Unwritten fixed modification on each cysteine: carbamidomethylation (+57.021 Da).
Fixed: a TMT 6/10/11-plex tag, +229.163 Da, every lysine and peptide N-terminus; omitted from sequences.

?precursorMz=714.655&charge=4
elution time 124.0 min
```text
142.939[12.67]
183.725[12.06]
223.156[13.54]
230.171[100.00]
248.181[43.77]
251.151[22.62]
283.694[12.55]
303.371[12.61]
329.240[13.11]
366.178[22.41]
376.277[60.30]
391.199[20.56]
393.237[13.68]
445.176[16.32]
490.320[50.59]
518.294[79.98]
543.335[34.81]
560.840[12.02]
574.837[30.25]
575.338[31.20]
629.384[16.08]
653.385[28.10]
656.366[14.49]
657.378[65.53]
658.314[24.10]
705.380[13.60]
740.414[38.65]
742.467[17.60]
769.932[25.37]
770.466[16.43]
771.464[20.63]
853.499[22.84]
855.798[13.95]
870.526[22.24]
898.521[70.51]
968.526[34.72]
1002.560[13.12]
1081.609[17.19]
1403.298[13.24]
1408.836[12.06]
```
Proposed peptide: VVDNLQHLYNLVHLDLSYNK
ID confidence: confident, 99%
Could also be: nothing close
Chemical formula: C125[13C]8H209N31[15N]2O36 | Calculated mass: 2854.5747 Da | Intensity explained: 78% | Protein: Nischarin (Nisch, Q80TM9) | Protein positions: 326-345 | Order taken from the database: V2-D3, N10-L11, V12-H13
Interpreted peaks:
223.156,internal HL-CO
230.171,intact tag
251.151,internal HL
329.240,b(1)
366.178,internal HLD
376.277,y(1)
391.199,internal LYN
490.320,y(2)
518.294,b(7)²⁺
543.335,b(3)
574.837,b(8)²⁺
575.338,b(8)²⁺ 13C
629.384,a(4)
653.385,y(3)
656.366,b(9)²⁺
657.378,b(4)
740.414,y(4)
742.467,a(5)
769.932,b(11)²⁺
770.466,b(5)
853.499,y(5)
870.526,a(6)
898.521,b(6)
968.526,y(6)
1081.609,y(7)

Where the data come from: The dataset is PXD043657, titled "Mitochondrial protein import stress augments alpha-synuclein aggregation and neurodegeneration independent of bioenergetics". The origin of the sample is Mus musculus. Experimental condition: material: spinal cord, Triton X-100 insoluble fraction; extract: 0.5% Triton X-100 insoluble fraction. Digested with trypsin. Tandem mass spectra were obtained on Orbitrap Fusion Lumos.